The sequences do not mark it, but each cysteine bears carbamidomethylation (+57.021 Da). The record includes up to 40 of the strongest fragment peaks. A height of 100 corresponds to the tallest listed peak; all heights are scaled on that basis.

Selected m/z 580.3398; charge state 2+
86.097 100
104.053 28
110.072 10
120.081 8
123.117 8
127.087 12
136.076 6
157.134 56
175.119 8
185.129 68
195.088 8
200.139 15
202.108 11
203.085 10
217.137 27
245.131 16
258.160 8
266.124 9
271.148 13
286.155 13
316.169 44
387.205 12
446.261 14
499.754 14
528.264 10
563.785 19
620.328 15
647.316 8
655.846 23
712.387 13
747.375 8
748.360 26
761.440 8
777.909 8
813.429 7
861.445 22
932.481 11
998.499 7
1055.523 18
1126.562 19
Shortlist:
1) VWITTIPTTK (strong, 90%)
Elemental formula: C55H90N12O15 | Theoretical neutral mass: 1158.6649 Da | Precursor error: +0.2 ppm | Cleavages seen: 3 of 9 | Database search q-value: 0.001 | Protein: Uncharacterized protein (Esi_0231_0015, D7FSC2) | Residues: 288-297 | Observed mass: 1158.665 Da
Annotation:
86.097 100 L/I immonium
104.053 28 ?
110.072 10 ?
120.081 8 ?
123.117 8 ?
127.087 12 ?
136.076 6 ?
157.134 56 ?
175.119 8 ?
185.129 68 ?
195.088 8 ?
200.139 15 ?
202.108 11 ?
203.085 10 ?
217.137 27 ?
245.131 16 ?
258.160 8 a2
266.124 9 ?
271.148 13 ?
286.155 13 b2
316.169 44 ?
387.205 12 ?
446.261 14 y4
499.754 14 ?
528.264 10 ?
563.785 19 ?
620.328 15 ?
647.316 8 ?
655.846 23 ?
712.387 13 ?
747.375 8 ?
748.360 26 ?
761.440 8 y7
777.909 8 ?
813.429 7 ?
861.445 22 ?
932.481 11 ?
998.499 7 ?
1055.523 18 ?
1126.562 19 ?

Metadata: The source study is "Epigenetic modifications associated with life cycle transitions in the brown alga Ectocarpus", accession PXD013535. Source species: Ectocarpus siliculosus. The sample: strain: Ec32; material: histones from isolated nuclei; extract: acid-extracted histones, SDS-PAGE gel band, protease digest. For digestion, trypsin was used. MS2 spectra: HCD, acquired on Q Exactive HF-X.